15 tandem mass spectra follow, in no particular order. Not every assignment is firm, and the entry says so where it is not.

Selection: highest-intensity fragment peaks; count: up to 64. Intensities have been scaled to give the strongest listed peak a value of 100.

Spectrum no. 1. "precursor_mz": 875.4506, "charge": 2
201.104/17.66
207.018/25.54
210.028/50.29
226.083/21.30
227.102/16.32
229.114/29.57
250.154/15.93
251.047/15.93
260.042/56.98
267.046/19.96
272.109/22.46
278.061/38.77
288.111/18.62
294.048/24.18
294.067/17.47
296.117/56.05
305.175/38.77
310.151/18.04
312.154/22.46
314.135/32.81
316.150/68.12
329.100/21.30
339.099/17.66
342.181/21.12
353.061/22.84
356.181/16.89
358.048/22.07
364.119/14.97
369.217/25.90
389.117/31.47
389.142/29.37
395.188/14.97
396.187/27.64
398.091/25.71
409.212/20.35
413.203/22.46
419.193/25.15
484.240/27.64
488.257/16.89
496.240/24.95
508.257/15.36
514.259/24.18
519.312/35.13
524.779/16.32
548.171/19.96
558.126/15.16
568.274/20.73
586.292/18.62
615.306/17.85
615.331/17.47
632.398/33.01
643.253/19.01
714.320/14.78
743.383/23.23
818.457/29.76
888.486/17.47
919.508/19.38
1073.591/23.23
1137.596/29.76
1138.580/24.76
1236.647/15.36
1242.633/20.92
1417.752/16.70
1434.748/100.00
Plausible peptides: {"SIDPTVAM(+15.99)TGELTLTGK": "99%"}
Mods: oxidation on M8
Formula: C74H128N18O28S
Bond coverage: 7 of 16
Source protein: Lon protease homolog, mitochondrial (PIM1, P36775)
Measured neutral mass: 1748.887 Da
Peaks accounted for: 519.312 -> y5 | 632.398 -> y6 | 818.457 -> y8 | 919.508 -> y9 | 1236.647 -> y12 | 1434.748 -> y14 | 316.150 -> b3 | 413.203 -> b4 | 395.188 -> b4-H2O | 496.240 -> b5-H2O | 314.135 -> int DPT | 419.193 -> int TVAM(+15.99)

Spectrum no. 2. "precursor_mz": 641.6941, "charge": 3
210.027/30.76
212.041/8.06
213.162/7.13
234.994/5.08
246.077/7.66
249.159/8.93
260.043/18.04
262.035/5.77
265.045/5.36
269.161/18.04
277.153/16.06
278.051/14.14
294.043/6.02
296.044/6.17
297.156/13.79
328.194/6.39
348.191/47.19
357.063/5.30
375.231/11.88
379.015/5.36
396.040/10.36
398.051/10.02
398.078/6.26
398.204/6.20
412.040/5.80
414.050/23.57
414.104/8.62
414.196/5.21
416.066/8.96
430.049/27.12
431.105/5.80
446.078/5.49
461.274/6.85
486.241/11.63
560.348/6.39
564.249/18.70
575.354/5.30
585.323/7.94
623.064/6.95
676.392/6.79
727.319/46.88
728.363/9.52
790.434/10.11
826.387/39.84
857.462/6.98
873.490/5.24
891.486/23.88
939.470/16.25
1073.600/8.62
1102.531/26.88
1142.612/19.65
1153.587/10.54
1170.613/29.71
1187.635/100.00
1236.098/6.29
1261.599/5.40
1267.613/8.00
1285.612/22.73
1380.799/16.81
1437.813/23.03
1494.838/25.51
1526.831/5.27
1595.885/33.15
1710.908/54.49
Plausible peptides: {"VLDTGGPISVPVGRETLGR": "90%"}
Mods: none
Formula: C83H143N25O27
Bond coverage: 5 of 18
Source protein: ATP synthase subunit beta, mitochondrial (ATP2, P00830)
Measured neutral mass: 1922.060 Da
Peaks accounted for: 1380.799 -> y13 | 1437.813 -> y14 | 1494.838 -> y15 | 1595.885 -> y16 | 1710.908 -> y17 | 213.162 -> b2 | 328.194 -> y3-NH3

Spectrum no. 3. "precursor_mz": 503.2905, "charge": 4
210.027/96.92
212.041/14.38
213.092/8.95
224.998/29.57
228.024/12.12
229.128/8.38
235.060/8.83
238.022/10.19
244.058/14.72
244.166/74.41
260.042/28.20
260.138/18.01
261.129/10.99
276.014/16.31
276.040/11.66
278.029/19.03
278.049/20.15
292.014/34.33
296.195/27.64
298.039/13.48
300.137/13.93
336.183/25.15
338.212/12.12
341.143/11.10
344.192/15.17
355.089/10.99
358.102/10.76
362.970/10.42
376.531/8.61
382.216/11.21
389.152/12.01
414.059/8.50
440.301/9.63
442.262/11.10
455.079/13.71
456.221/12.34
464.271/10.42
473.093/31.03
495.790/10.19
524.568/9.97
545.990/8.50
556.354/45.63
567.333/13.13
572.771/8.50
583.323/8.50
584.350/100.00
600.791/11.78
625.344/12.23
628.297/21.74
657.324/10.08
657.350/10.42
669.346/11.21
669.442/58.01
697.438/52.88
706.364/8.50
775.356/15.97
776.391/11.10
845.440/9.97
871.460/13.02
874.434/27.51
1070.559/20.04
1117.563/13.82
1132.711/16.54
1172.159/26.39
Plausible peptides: {"RGILSGIPVVFSAEKPDPK": "90%"}
Mods: none
Formula: C92H152N24O26
Bond coverage: 5 of 18
Source protein: tRNA threonylcarbamoyladenosine dehydratase 2 (TCD2, P36101)
Measured neutral mass: 2009.133 Da
Peaks accounted for: 244.166 -> y2 | 871.460 -> y8 | 657.350 -> y12^2 | 440.301 -> b4 | 584.350 -> b6 | 697.438 -> b7 | 567.333 -> b6-NH3 | 556.354 -> a6 | 669.442 -> a7 | 296.195 -> int PVV

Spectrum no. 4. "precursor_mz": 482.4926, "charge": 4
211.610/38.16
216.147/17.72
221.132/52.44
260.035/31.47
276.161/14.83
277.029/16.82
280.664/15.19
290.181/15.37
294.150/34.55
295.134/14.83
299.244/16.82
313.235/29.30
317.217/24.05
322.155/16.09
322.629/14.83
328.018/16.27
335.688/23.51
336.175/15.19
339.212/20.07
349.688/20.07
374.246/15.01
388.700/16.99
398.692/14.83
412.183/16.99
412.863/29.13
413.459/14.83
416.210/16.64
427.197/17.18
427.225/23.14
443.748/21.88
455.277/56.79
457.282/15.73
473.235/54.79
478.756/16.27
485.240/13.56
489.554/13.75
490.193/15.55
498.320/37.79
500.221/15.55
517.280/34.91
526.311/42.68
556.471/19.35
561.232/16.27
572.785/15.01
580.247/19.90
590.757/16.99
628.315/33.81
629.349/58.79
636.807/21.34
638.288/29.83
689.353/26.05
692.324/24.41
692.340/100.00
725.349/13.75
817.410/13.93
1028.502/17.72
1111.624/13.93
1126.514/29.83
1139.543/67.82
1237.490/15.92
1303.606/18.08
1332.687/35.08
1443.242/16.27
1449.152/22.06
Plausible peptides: {"RALNAEGTC(+57.02)TGEHGVGIGK": "90%"}
Mods: carbamidomethylation on C9
Formula: C78H131N27O28S
Bond coverage: 6 of 18
Source protein: D-lactate dehydrogenase [cytochrome] 1, mitochondrial (DLD1, P32891)
Measured neutral mass: 1925.941 Da
Peaks accounted for: 317.217 -> y3 | 374.246 -> y4 | 427.225 -> y9^2 | 636.807 -> y13^2 | 455.277 -> b4 | 526.311 -> b5 | 692.324 -> y14-H2O^2 | 313.235 -> a3 | 498.320 -> a5

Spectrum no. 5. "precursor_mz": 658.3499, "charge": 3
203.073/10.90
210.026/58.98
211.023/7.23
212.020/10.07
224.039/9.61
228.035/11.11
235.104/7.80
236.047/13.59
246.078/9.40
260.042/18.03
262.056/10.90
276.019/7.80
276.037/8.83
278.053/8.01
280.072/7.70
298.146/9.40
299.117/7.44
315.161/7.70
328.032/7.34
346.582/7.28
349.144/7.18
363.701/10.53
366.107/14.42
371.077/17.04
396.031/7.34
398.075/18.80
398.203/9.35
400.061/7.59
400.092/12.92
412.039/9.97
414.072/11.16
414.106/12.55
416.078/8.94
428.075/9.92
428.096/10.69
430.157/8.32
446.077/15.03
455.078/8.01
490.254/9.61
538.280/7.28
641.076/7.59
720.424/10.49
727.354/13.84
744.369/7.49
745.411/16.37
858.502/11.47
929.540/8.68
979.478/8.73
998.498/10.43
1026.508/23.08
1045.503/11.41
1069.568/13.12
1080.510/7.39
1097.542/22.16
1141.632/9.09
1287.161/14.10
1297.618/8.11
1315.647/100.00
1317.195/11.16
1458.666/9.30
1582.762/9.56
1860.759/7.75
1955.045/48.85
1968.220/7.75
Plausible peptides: {"KTMQPGTAAGTAINEEILK": "60%"}
Measured neutral mass: 1972.028 Da
Peaks accounted for: 745.411 -> y6 | 858.502 -> y7 | 929.540 -> y8 | 744.369 -> b7 | 1069.568 -> y10-H2O | 1141.632 -> y11-NH3 | 727.354 -> b7-NH3 | 1026.508 -> b11-H2O | 1097.542 -> b12-H2O | 1582.762 -> b16-H2O

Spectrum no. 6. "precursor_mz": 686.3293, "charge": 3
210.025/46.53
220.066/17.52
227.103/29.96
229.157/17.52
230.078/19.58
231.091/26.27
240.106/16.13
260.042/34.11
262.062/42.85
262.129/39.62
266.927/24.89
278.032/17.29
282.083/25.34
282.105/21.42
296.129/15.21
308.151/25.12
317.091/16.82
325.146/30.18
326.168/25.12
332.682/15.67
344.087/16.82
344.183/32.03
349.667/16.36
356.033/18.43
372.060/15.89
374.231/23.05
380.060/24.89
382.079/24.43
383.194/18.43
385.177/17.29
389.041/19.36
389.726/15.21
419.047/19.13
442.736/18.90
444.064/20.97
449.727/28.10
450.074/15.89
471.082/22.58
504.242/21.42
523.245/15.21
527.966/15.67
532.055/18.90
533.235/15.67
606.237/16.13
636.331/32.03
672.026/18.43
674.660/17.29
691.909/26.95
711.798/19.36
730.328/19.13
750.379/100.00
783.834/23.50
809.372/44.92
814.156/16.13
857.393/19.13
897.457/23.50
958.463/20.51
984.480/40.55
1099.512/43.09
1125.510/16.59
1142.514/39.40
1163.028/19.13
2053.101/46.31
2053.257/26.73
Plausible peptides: {"ETLPESTSLDSFNDFLNK": "90%"}
Mods: none
Formula: C90H137N21O34
Bond coverage: 6 of 17
Source protein: Mitochondrial acidic protein MAM33 (MAM33, P40513)
Measured neutral mass: 2055.966 Da
Peaks accounted for: 636.331 -> y5 | 750.379 -> y6 | 897.457 -> y7 | 984.480 -> y8 | 1099.512 -> y9 | 857.393 -> y15^2 | 344.183 -> b3 | 958.463 -> b9 | 326.168 -> b3-H2O | 1142.514 -> b11-H2O

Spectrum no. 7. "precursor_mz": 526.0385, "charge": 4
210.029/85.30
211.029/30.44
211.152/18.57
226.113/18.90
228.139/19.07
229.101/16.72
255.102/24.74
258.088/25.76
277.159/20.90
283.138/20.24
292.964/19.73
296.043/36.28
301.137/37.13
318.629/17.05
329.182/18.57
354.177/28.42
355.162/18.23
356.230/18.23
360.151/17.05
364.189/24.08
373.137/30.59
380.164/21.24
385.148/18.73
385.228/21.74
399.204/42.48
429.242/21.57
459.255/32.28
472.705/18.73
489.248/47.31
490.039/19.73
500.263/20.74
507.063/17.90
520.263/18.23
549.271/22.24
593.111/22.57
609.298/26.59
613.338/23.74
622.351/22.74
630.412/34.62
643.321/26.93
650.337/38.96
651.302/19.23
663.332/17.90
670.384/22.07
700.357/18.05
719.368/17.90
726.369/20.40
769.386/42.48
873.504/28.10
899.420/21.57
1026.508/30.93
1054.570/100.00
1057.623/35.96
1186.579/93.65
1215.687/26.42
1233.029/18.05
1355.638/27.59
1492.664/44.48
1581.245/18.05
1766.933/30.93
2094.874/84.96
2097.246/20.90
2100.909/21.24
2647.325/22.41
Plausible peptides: {"KTMQPGTAAGTAINEEILKK": "90%"}
Mods: none
Formula: C90H157N25O30S
Bond coverage: 6 of 19
Source protein: DnaJ homolog 1, mitochondrial (MDJ1, P35191)
Measured neutral mass: 2100.125 Da
Peaks accounted for: 630.412 -> y5 | 873.504 -> y7 | 1057.623 -> y9 | 1215.687 -> y11 | 489.248 -> b4 | 643.321 -> b6 | 670.384 -> y13-H2O^2 | 399.204 -> b8-H2O^2 | 1026.508 -> b11-H2O | 549.271 -> b12-H2O^2 | 663.332 -> b14-NH3^2

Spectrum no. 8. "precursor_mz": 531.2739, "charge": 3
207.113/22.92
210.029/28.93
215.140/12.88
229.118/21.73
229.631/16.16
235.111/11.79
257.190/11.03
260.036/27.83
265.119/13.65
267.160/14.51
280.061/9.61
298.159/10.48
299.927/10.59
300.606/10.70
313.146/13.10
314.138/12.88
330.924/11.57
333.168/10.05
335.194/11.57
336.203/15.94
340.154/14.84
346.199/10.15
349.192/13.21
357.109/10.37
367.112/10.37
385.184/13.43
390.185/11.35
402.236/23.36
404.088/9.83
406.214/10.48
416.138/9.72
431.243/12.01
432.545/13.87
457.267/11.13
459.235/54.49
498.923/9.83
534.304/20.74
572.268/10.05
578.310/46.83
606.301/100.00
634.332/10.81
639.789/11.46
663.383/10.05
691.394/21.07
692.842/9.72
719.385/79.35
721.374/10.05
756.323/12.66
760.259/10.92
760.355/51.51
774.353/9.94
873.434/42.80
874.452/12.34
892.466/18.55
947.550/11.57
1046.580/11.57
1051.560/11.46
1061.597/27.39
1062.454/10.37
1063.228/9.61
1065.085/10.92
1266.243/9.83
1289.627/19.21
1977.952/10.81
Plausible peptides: {"RTNSFILDENGPTK": "90%"}
Mods: none
Formula: C68H110N20O24
Bond coverage: 5 of 13
Source protein: Large ribosomal subunit protein uL24m (MRPL40, P36534)
Measured neutral mass: 1590.800 Da
Peaks accounted for: 402.236 -> y4 | 760.355 -> y7 | 873.434 -> y8 | 459.235 -> b4 | 606.301 -> b5 | 719.385 -> b6 | 578.310 -> a5 | 691.394 -> a6

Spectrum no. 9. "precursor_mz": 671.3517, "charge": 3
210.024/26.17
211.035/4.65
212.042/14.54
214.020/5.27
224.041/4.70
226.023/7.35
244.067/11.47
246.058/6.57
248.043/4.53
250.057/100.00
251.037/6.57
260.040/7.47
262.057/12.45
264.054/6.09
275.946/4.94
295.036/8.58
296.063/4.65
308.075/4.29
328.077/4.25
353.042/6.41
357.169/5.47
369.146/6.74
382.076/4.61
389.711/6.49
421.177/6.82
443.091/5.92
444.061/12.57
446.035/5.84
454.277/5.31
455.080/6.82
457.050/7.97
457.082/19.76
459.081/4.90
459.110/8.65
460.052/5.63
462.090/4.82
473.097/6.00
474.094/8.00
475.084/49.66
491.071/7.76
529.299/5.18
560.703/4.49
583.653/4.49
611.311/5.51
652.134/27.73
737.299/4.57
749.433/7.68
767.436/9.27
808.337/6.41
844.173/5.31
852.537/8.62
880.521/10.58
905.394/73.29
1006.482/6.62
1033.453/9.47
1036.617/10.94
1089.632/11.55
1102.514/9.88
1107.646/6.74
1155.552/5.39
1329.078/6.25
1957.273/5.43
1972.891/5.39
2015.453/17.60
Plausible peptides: {"KLPNVGTGLVGAPAC(+57.02)GDVMR": "90%"}
Mods: carbamidomethylation on C15
Formula: C85H146N26O26S2
Bond coverage: 7 of 19
Source protein: Iron sulfur cluster assembly protein 1, mitochondrial (ISU1, Q03020)
Measured neutral mass: 2011.033 Da
Peaks accounted for: 737.299 -> y6 | 808.337 -> y7 | 905.394 -> y8 | 1033.453 -> y10 | 767.436 -> b8 | 880.521 -> b9 | 1036.617 -> b11 | 1107.646 -> b12 | 749.433 -> b8-H2O | 1089.632 -> b12-H2O

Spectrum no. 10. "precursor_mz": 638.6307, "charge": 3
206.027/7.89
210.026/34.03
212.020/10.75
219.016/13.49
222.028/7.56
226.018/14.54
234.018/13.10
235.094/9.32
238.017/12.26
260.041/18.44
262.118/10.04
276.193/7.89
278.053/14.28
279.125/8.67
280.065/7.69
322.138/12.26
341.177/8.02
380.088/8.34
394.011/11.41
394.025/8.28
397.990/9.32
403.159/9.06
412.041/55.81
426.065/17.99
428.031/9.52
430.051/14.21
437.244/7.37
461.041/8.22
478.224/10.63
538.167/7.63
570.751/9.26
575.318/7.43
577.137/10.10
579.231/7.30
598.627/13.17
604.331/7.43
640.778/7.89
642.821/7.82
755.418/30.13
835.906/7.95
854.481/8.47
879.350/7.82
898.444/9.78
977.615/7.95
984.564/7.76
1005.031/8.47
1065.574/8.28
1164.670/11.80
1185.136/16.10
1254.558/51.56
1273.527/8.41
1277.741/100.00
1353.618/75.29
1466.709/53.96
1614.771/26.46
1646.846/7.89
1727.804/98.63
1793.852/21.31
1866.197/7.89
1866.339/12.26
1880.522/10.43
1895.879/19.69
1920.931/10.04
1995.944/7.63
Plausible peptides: {"GEGGFLVNSEGERFMER": "90%"}
Mods: none
Formula: C81H124N24O28S
Bond coverage: 6 of 16
Source protein: Succinate dehydrogenase [ubiquinone] flavoprotein subunit, mitochondrial (SDH1, Q00711)
Measured neutral mass: 1912.870 Da
Peaks accounted for: 570.751 -> y9^2 | 1254.558 -> y10 | 1353.618 -> y11 | 1466.709 -> y12 | 835.906 -> y14^2 | 1727.804 -> y15 | 262.118 -> int GGF

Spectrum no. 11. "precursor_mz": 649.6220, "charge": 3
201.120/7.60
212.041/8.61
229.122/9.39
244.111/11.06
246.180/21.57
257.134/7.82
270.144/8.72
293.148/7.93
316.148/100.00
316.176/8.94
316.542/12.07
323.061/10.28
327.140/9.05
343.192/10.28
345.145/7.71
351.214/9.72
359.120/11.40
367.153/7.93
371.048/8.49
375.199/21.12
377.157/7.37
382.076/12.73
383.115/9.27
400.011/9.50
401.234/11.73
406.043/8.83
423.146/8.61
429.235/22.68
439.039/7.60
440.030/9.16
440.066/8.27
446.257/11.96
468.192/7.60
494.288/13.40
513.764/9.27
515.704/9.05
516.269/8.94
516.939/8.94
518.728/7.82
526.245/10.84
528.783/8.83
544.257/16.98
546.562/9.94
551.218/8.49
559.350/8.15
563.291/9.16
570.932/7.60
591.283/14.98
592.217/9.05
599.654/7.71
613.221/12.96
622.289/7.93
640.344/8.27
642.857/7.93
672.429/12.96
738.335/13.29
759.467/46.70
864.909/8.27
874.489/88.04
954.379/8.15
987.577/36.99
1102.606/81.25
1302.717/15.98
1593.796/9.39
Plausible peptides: {"DSSSQSIFNWGFSEAER": "90%"}
Mods: none
Formula: C84H119N23O31
Bond coverage: 4 of 16
Source protein: Mitochondrial outer membrane protein OM45 (OM45, P16547)
Measured neutral mass: 1945.844 Da
Peaks accounted for: 375.199 -> y3 | 591.283 -> y5 | 738.335 -> y6 | 592.217 -> b6 | 244.111 -> y4-NH3^2 | 359.120 -> b4-H2O

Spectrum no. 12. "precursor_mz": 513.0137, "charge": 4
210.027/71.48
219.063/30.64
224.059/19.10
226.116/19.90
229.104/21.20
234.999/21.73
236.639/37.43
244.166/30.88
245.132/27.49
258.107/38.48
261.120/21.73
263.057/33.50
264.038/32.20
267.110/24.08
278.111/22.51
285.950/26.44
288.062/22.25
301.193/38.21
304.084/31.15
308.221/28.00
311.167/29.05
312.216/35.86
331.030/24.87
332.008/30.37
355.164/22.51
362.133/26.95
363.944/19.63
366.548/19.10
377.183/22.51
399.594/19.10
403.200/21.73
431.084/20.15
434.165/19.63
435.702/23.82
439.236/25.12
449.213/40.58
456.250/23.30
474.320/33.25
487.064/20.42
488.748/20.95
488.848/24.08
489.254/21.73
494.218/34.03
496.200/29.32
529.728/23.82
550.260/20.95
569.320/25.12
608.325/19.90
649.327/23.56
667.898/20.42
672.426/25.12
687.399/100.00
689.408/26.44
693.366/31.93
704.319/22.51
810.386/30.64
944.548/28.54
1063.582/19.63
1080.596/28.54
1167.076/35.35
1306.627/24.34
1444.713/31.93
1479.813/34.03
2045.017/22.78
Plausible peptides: {"REYLLEELGEAPVDLM(+15.99)R": "60%"}
Measured neutral mass: 2048.026 Da
Peaks accounted for: 550.260 -> y4 | 649.327 -> y5 | 449.213 -> b3

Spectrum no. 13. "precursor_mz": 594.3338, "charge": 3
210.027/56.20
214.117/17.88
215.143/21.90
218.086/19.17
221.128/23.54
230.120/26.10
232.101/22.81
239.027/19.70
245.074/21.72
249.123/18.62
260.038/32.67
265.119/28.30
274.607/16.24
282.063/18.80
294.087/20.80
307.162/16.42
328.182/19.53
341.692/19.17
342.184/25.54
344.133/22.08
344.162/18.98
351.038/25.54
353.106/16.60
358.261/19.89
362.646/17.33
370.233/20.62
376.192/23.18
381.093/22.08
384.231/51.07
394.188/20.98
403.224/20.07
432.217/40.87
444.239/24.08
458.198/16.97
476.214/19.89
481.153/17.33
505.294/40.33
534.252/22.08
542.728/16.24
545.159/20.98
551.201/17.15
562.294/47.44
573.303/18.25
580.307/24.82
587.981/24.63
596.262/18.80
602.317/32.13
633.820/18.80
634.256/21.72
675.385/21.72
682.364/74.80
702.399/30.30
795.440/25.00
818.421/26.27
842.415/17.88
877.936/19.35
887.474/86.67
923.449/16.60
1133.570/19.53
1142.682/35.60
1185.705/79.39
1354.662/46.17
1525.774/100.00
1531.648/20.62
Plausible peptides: {"IGGRSPNIVNALVDEVK": "90%"}
Mods: none
Formula: C77H133N23O25
Bond coverage: 5 of 16
Source protein: D-lactate dehydrogenase [cytochrome] 1, mitochondrial (DLD1, P32891)
Measured neutral mass: 1779.980 Da
Peaks accounted for: 702.399 -> y6 | 887.474 -> y8 | 444.239 -> y8^2 | 384.231 -> b4 | 682.364 -> b7 | 795.440 -> b8

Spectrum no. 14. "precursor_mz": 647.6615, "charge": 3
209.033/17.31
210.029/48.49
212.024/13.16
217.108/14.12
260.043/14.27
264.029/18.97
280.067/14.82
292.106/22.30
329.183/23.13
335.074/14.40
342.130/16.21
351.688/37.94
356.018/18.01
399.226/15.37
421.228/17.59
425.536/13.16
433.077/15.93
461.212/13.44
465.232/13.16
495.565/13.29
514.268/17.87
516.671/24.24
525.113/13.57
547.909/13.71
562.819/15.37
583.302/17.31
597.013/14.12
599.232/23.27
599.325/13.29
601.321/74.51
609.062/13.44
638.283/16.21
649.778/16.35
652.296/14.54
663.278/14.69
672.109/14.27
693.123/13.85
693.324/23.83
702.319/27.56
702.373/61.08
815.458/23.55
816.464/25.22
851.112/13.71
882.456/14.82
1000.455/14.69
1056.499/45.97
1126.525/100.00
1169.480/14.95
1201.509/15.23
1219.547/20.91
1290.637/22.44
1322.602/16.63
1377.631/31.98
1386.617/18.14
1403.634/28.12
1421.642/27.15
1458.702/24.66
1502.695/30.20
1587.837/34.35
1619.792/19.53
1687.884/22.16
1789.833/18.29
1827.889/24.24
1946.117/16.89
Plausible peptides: {"LDIEKEDPDALTPEEVK": "90%"}
Mods: none
Formula: C84H137N19O33
Bond coverage: 4 of 16
Source protein: C-1-tetrahydrofolate synthase, mitochondrial (MIS1, P09440)
Measured neutral mass: 1939.963 Da
Peaks accounted for: 601.321 -> y5 | 702.373 -> y6 | 351.688 -> y6^2 | 815.458 -> y7 | 1827.889 -> y16 | 1126.525 -> b10 | 583.302 -> y5-H2O | 399.226 -> y7-H2O^2 | 342.130 -> int EDP

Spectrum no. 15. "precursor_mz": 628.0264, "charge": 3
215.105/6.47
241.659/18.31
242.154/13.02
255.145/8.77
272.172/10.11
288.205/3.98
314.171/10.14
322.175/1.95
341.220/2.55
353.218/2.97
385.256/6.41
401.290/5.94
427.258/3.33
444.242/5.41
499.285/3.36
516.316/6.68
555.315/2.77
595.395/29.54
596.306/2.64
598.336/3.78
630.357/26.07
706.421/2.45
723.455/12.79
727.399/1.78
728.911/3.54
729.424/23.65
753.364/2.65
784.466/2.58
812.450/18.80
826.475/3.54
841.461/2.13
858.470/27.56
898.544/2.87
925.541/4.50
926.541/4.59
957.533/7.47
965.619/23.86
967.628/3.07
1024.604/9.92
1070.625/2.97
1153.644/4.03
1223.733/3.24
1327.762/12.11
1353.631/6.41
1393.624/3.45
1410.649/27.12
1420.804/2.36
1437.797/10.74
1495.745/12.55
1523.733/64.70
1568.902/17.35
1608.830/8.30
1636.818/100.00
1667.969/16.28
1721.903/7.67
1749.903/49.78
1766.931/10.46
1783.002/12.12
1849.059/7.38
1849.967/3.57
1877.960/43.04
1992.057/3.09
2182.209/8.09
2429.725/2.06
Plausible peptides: {"VDVIQKELVEVNDILR": "99%"}
Mods: none
Formula: C83H144N22O27
Bond coverage: 13 of 15
Source protein: Large ribosomal subunit protein uL4m (YML6, P51998)
Measured neutral mass: 1881.057 Da
Peaks accounted for: 288.205 -> y2 | 401.290 -> y3 | 516.316 -> y4 | 630.357 -> y5 | 729.424 -> y6 | 858.470 -> y7 | 957.533 -> y8 | 1070.625 -> y9 | 1327.762 -> y11 | 1568.902 -> y13 | 1667.969 -> y14 | 1783.002 -> y15 | 215.105 -> b2 | 314.171 -> b3 | 427.258 -> b4 | 555.315 -> b5 | 812.450 -> b7 | 925.541 -> b8 | 1024.604 -> b9 | 1153.644 -> b10 | 499.285 -> y4-NH3 | 1437.797 -> y12-H2O | 341.220 -> int VIQ | 926.541 -> b8 13C

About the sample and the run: The sample was taken from Saccharomyces cerevisiae. Protein digestion was performed with trypsin. Note that the instrument was impact II. Fragment peaks have been charge-reduced to 1+ wherever their charge could be determined.